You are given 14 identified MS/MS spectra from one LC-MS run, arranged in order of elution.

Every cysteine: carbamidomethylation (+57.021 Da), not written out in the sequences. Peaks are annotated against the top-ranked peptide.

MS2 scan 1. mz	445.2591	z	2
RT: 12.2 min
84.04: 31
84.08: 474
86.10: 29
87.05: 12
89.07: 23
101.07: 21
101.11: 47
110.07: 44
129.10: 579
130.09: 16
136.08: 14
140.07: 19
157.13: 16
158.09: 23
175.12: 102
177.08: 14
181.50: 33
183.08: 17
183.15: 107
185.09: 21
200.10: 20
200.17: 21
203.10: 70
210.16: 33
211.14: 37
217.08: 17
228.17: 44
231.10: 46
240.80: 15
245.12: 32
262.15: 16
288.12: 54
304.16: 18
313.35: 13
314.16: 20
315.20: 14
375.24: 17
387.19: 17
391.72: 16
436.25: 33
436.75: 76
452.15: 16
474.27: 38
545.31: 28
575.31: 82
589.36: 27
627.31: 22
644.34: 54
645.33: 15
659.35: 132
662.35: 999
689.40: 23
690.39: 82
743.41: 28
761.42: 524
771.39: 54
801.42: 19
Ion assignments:
ion	m/z
y1 +R	175.12
y2 +S	262.15
y3 +I	375.24
y5 +EA	575.31
y6 +S	662.35
y7 +V	761.42
b2 +KV	228.17
b3 +S	315.20
y1-NH3	158.09
y2-NH3	245.12
y6-H2O	644.34
y6-NH3	645.33
y7-H2O	743.41
b2-H2O	210.16
b2-NH3	211.14
a1	101.11
a2	200.17
precursor-H2O++	436.25
precursor-NH3++	436.75
SE internal	217.08
SEA internal	288.12
VSEA internal	387.19
imm(E-H2O)	84.04
imm(K-NH3)	84.08
imm(L/I)	86.10
ID: KVSEAISR 99%
Molecular formula: C37H68N12O13 | Protein: Uncharacterized protein (TGME49_225690, S8G5U5)

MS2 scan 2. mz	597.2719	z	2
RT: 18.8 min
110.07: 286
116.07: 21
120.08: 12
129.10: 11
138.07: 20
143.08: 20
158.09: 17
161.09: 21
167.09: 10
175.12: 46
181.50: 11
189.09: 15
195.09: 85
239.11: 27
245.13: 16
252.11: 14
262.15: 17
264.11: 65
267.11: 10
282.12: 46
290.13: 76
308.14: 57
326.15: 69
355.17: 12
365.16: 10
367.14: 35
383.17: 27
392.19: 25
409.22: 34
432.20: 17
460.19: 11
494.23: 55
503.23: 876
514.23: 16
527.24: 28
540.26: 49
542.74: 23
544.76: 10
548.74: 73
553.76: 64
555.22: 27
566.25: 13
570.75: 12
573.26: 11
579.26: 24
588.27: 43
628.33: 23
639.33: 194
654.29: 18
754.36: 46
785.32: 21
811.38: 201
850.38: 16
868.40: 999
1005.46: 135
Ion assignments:
ion	m/z
y1 +R	175.12
y2 +S	262.15
y3 +F	409.22
y4 +M	540.26
y5 +V	639.33
y6 +D	754.36
y7 +G	811.38
y8 +G	868.40
y9 +H	1005.46
y9++	503.23
y10++ +T	553.76
b2 +ST	189.09
b3 +H	326.15
b4 +G	383.17
b6 +GD	555.22
b7 +V	654.29
b8 +M	785.32
y1-NH3	158.09
y2-NH3	245.13
y3-NH3	392.19
y9-H2O++	494.23
y10-H2O++	544.76
b3-H2O	308.14
b4-H2O	365.16
a2	161.09
a4	355.17
precursor-H2O++	588.27
HG-CO internal	167.09
HG internal	195.09
TH internal	239.11
HGG internal	252.11
HGGD internal	367.14
imm(H)	110.07
imm(F)	120.08
ID: STHGGDVMFSR 99%
Molecular formula: C49H76N16O17S | Protein: Uncharacterized protein (TGME49_309600, A0A125YR84)

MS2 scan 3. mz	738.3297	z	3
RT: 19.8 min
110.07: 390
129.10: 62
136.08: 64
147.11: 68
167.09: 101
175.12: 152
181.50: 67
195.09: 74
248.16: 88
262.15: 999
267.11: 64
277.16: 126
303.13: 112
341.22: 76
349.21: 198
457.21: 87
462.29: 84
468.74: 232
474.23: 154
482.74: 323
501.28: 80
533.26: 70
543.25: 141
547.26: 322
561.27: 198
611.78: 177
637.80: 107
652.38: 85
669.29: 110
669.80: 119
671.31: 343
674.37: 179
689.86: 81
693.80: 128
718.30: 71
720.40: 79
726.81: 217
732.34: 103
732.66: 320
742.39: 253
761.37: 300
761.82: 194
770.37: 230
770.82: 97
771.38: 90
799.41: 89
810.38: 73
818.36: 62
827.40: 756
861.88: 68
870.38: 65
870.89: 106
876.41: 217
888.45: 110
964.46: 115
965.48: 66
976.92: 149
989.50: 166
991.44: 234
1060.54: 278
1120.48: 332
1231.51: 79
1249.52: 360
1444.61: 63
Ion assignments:
ion	m/z
y1 +R	175.12
y2 +S	262.15
y4 +PD	474.23
y5 +S	561.27
y8 +DSL	876.41
y9 +D	991.44
y10 +E	1120.48
y11 +E	1249.52
y12++ +H	693.80
b5	543.25
b6 +Q	671.31
b8 +VG	827.40
b9 +H	964.46
b9++	482.74
b10++ +E	547.26
b11++ +E	611.78
b12++ +D	669.29
b13++ +D	726.81
b16++ +SLS	870.38
y4-NH3	457.21
y11-H2O	1231.51
b8-NH3	810.38
a8	799.41
precursor-NH3+++	732.66
GH-CO internal	167.09
GH internal	195.09
HE internal	267.11
imm(H)	110.07
b12++ isotope	669.80
b16++ isotope	870.89
ID: REEGAQVGHEEDDSLSPDSR 99%
Molecular formula: C87H137N29O39 | Protein: Eukaryotic translation initiation factor 3 subunit L (TGME49_273460, A0A125YVE4)

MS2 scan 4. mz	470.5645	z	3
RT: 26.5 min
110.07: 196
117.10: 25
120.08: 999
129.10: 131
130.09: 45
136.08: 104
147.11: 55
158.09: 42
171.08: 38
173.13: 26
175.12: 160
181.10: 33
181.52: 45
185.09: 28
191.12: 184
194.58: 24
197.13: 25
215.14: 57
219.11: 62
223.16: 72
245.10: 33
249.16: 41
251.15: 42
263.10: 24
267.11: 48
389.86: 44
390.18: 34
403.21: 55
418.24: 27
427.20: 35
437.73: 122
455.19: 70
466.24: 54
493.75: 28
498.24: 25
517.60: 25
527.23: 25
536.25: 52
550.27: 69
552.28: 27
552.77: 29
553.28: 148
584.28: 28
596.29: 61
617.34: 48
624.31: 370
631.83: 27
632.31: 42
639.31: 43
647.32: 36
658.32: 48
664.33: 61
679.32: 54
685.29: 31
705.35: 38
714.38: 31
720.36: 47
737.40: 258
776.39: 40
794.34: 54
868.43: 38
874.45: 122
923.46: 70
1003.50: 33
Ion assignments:
ion	m/z
y1 +R	175.12
y3 +YQ	466.24
y4 +S	553.28
y5 +A	624.31
y6 +L	737.40
y7 +H	874.45
y7++	437.73
y8 +E	1003.50
y9++ +T	552.77
y10++ +S	596.29
b2 +FA	219.11
y1-NH3	158.09
y4-NH3	536.25
y6-NH3	720.36
a2	191.12
precursor++	705.35
HL-CO internal	223.16
HL internal	251.15
EH internal	267.11
STEH internal	455.19
imm(H)	110.07
imm(F)	120.08
imm(Y)	136.08
ID: FASTEHLASYQR 99%
Molecular formula: C62H92N18O20 | Protein: Sulfite exporter TauE/SafE protein (TGME49_311220, S8ERU4)

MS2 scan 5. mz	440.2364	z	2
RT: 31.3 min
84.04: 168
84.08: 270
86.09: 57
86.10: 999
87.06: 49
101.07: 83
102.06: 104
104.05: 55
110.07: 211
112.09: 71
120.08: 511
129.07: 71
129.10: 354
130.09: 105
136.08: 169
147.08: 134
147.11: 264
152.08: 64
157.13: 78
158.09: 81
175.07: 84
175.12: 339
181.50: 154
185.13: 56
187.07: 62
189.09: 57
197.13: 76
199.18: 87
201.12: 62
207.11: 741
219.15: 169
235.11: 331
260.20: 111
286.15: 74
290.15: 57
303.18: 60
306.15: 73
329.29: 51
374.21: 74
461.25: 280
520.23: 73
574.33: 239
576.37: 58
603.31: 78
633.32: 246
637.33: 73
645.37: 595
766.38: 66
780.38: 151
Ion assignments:
ion	m/z
y1 +R	175.12
y3 +GA	303.18
y4 +A	374.21
y5 +S	461.25
y6 +L	574.33
y7 +A	645.37
b2 +SF	235.11
b3 +A	306.15
y1-NH3	158.09
y3-NH3	286.15
a2	207.11
AG-CO internal	101.07
AG internal	129.07
AL-CO internal	157.13
AL internal	185.13
imm(L/I)	86.10
imm(R-NH3)	112.09
imm(F)	120.08
ID: SFALSAGAR 99%
Molecular formula: C38H62N12O12 | Protein: C2H2-type domain-containing protein (TGME49_228070, S8G6G0)

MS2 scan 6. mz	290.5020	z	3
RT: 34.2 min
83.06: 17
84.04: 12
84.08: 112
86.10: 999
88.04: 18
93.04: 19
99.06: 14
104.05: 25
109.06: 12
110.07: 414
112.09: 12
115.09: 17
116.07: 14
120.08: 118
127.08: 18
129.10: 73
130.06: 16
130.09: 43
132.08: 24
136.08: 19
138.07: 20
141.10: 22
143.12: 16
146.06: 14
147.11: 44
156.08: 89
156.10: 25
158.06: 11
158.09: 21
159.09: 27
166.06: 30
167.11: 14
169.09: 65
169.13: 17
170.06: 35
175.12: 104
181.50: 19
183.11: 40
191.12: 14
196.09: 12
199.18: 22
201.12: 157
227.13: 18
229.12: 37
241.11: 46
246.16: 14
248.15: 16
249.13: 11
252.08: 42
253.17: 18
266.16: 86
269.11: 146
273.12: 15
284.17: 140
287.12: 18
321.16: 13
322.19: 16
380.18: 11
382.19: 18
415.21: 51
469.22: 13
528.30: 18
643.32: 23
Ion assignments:
ion	m/z
y1 +K	147.11
y2 +H	284.17
y3 +M	415.21
y4 +I	528.30
y5 +D	643.32
y1-H2O	129.10
y1-NH3	130.09
y2-H2O	266.16
a2	199.18
LD-CO internal	201.12
LD internal	229.12
MH-CO internal	241.11
MH internal	269.11
IMH internal	382.19
imm(K-NH3)	84.08
imm(L/I)	86.10
imm(D)	88.04
imm(M)	104.05
imm(H)	110.07
ID: ILDIMHK 99%
Molecular formula: C39H68N10O10S | Protein: Alpha-glucan water dikinase 1, putative (TGME49_214260, S8G4I1)

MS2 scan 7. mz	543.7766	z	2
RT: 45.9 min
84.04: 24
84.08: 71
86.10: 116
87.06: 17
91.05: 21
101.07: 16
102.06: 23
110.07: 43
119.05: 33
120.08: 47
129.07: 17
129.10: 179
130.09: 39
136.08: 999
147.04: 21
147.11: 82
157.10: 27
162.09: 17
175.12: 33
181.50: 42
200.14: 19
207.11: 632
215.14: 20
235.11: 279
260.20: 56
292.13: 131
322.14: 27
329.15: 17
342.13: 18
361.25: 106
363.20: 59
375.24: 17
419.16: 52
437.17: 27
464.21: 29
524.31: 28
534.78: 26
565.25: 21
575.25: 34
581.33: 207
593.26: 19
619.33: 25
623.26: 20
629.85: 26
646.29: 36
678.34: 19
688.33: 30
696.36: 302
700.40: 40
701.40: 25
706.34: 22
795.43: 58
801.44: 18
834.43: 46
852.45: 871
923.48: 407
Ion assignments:
ion	m/z
y1 +K	147.11
y2 +I	260.20
y3 +T	361.25
y4 +Y	524.31
y5 +G	581.33
y6 +D	696.36
y7 +V	795.43
y8 +G	852.45
y9 +A	923.48
b2 +YA	235.11
b3 +G	292.13
y1-H2O	129.10
y1-NH3	130.09
y6-H2O	678.34
y8-H2O	834.43
a2	207.11
AG-CO internal	101.07
AG internal	129.07
GV internal	157.10
TI internal	215.14
GYT internal	322.14
GVDG internal	329.15
DGYT internal	437.17
imm(K-NH3)	84.08
imm(L/I)	86.10
imm(Y)	136.08
ID: YAGVDGYTIK 99%
Molecular formula: C50H75N11O16 | Protein: Enoyl-acyl carrier reductase ENR (ENR, A0A125YZR0)

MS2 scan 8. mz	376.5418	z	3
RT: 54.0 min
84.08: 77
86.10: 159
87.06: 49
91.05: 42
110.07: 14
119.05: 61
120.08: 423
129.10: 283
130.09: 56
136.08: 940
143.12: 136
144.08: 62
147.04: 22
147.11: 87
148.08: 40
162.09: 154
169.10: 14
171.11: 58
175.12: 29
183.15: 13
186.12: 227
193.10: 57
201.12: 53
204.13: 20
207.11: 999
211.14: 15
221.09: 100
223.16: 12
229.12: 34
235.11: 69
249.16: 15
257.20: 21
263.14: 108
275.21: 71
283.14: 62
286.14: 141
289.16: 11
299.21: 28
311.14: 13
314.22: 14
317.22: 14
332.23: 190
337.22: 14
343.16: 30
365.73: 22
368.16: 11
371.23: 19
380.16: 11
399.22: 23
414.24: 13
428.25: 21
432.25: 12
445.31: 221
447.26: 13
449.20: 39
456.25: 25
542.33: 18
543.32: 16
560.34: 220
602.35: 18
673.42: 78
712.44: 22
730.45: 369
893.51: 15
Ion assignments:
ion	m/z
y1 +K	147.11
y2 +K	275.21
y3 +G	332.23
y4 +L	445.31
y4++	223.16
y5 +D	560.34
y6 +L	673.42
y6++	337.22
y7 +G	730.45
y7++	365.73
y8 +Y	893.51
y8++	447.26
b2 +SF	235.11
y1-H2O	129.10
y1-NH3	130.09
y2-H2O	257.20
y3-H2O	314.22
y5-H2O	542.33
y5-NH3	543.32
y7-H2O	712.44
b3-H2O	380.16
a2	207.11
GL-CO internal	143.12
GL internal	171.11
GK internal	186.12
YG-CO internal	193.10
LD-CO internal	201.12
YG internal	221.09
LD internal	229.12
FY-CO internal	283.14
GLD internal	286.14
LGK internal	299.21
FY internal	311.14
FYG internal	368.16
GLDL internal	399.22
DLGK internal	414.24
YGLD internal	449.20
imm(K-NH3)	84.08
imm(L/I)	86.10
imm(F)	120.08
imm(Y)	136.08
ID: SFYGLDLGKK 99%
Molecular formula: C53H82N12O15 | Protein: 40S ribosomal protein S8 (RPS8, A0A125YN52)

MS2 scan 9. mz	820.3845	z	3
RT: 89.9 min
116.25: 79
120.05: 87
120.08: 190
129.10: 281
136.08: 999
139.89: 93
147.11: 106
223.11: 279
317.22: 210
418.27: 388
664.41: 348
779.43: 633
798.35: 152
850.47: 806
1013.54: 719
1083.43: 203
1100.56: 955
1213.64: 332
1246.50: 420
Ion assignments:
ion	m/z
y1 +K	147.11
y3 +GI	317.22
y4 +T	418.27
y6 +FV	664.41
y7 +D	779.43
y8 +A	850.47
y9 +Y	1013.54
y10 +S	1100.56
y11 +L	1213.64
b10	1083.43
b11 +Y	1246.50
y1-H2O	129.10
imm(F)	120.08
imm(Y)	136.08
ID: FKDYNEGGDGYLSYADFVTGIK 90%
Molecular formula: C113H159N25O37 | Protein: Serine/threonine-protein phosphatase (TGME49_251850, S8GAA8)

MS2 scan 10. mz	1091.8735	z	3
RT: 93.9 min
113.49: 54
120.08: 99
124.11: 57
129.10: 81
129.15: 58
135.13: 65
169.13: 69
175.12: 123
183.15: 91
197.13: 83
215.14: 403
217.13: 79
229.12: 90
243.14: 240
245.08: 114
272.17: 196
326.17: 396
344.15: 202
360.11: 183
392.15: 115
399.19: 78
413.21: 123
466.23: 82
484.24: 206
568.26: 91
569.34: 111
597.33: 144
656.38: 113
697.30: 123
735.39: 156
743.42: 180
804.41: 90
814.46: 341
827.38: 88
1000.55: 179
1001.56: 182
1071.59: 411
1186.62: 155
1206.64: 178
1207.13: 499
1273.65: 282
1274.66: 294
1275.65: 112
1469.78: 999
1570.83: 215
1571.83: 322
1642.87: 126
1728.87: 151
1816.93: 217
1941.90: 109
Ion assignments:
ion	m/z
y1 +R	175.12
y2 +P	272.17
y6	656.38
y7 +S	743.42
y8 +A	814.46
y10 +SV	1000.55
y11 +A	1071.59
y12 +D	1186.62
y13 +S	1273.65
y15 +PV	1469.78
y15++	735.39
y16 +T	1570.83
y18 +SA	1728.87
y25++	1206.64
b2 +EL	243.14
b5-H2O	568.26
b6-H2O	697.30
a2	215.14
PV-CO internal	169.13
PV internal	197.13
LD internal	229.12
DE internal	245.08
PID internal	326.17
LDD internal	344.15
DDE internal	360.11
DEF internal	392.15
PVSD internal	399.19
PIDS internal	413.21
PIDSA internal	484.24
PIDSAL internal	597.33
imm(F)	120.08
y10 isotope	1001.56
y25++ isotope	1207.13
y13 isotope	1274.66
y16 isotope	1571.83
ID: ELLDDEFPIDSALSSATPVSDASVASGAQKPR 90%
Molecular formula: C140H225N37O53 | Protein: PHD-finger domain-containing protein (TGME49_234900, S8EZZ6)

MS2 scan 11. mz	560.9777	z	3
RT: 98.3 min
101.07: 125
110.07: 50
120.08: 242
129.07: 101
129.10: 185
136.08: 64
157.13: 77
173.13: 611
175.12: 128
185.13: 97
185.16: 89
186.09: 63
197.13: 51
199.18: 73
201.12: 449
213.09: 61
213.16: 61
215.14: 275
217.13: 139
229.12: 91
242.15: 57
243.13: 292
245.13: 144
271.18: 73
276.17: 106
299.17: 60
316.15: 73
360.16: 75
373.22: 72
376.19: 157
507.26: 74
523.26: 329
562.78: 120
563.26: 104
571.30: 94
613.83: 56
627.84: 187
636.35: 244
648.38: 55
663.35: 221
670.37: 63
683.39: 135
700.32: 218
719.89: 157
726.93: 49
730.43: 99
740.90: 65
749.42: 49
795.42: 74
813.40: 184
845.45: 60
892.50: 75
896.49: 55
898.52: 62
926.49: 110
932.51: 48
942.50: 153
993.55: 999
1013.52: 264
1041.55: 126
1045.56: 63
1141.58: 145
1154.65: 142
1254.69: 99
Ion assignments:
ion	m/z
y1 +R	175.12
y4 +CLD	563.26
y5 +H	700.32
y6 +L	813.40
y7 +L	926.49
y8 +S	1013.52
y8++	507.26
y9 +Q	1141.58
y9++	571.30
y10++ +L	627.84
y11++ +A	663.35
y12++ +I	719.89
b2 +LE	243.13
y9-NH3++	562.78
a2	215.14
imm(Q)	101.07
imm(H)	110.07
ID: LEIALQSLLHCLDR 99%
Molecular formula: C73H125N21O22S | Protein: Uncharacterized protein (TGME49_227060, S8G668)

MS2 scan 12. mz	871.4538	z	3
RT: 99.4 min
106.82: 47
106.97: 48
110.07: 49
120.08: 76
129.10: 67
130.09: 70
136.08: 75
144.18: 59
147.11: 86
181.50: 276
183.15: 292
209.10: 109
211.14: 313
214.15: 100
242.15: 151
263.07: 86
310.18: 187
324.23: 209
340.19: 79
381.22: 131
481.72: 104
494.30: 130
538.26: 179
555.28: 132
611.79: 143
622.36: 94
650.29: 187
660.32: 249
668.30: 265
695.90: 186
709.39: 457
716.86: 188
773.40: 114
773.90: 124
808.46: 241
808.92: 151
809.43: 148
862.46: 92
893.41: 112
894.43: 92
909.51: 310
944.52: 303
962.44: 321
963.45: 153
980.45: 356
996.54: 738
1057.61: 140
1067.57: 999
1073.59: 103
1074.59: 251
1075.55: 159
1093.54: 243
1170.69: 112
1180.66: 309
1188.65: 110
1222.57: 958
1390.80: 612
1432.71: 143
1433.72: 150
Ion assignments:
ion	m/z
y1 +K	147.11
y2 +Y	310.18
y3 +A	381.22
y4 +L	494.30
y5 +Q	622.36
y6 +S	709.39
y7 +V	808.46
y8 +T	909.51
y9 +S	996.54
y10 +A	1067.57
y11 +L	1180.66
y13 +PL	1390.80
y13++	695.90
b2 +AH	209.10
b7	668.30
b10 +PAG	893.41
b11 +S	980.45
b12 +L	1093.54
b13 +E	1222.57
b13++	611.79
b14++ +P	660.32
b15 +L	1432.71
b15++	716.86
b16++ +L	773.40
b17++ +A	808.92
y1-H2O	129.10
y1-NH3	130.09
b7-H2O	650.29
b11-H2O	962.44
b11-H2O++	481.72
b12-H2O++	538.26
PL-CO internal	183.15
PL internal	211.14
QL-CO internal	214.15
QL internal	242.15
PLL internal	324.23
LEP internal	340.19
PAGSLE internal	555.28
imm(H)	110.07
imm(Y)	136.08
b16++ isotope	773.90
b15 isotope	1433.72
ID: AHTSPSSPAGSLEPLLASTVSQLAYK 99%
Molecular formula: C115H186N30O39 | Protein: Transmembrane protein (TGME49_311210, S8EUS1)

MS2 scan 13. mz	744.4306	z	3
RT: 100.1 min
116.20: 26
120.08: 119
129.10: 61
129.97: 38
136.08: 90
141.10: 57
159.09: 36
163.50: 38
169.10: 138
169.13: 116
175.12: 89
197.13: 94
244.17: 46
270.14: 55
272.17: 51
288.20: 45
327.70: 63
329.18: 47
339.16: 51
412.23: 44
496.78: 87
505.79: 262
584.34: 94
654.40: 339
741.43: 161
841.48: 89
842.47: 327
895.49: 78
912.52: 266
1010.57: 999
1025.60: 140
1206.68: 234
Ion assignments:
ion	m/z
y1 +R	175.12
y2 +P	272.17
y6	654.40
y6++	327.70
y7 +S	741.43
y8 +T	842.47
y10 +PA	1010.57
y10++	505.79
y12 +PV	1206.68
b6	584.34
b9 +LSG	841.48
b10 +A	912.52
b11 +L	1025.60
y10-H2O++	496.78
b10-NH3	895.49
PA-CO internal	141.10
PA internal	169.10
PV-CO internal	169.13
PV internal	197.13
PAT internal	270.14
TQV internal	329.18
ID: AALTQVLSGALPVPATSPALTPR 90%
Molecular formula: C100H171N27O30 | Protein: Uncharacterized protein (TGME49_235990, S8GE29)

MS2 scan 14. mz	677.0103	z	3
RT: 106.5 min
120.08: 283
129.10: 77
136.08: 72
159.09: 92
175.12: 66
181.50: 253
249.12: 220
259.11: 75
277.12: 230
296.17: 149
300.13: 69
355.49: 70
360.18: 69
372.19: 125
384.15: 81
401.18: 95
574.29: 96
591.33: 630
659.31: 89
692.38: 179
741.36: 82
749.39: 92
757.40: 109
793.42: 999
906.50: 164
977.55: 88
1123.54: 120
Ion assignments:
ion	m/z
y1 +R	175.12
y5	591.33
y5++	296.17
y6 +T	692.38
y7 +T	793.42
y8 +I	906.50
y9 +A	977.55
b2 +EF	277.12
b10	1123.54
y5-NH3	574.29
b2-H2O	259.11
b3-H2O	372.19
a2	249.12
GGNA internal	300.13
imm(F)	120.08
imm(W)	159.09
ID: EFLFWTGGNAITTPATFR 90%
Molecular formula: C96H137N23O26 | Protein: SAG-related sequence SRS67 (SRS67, S8EUR6)

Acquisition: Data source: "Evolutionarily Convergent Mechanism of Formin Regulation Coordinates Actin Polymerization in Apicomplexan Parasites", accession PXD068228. The sample analysed here came from Toxoplasma gondii ME49. Recorded for this sample: strain: ME49; extract: in-gel tryptic digest. Digestion protease: trypsin. Acquisition instrument: Orbitrap Eclipse.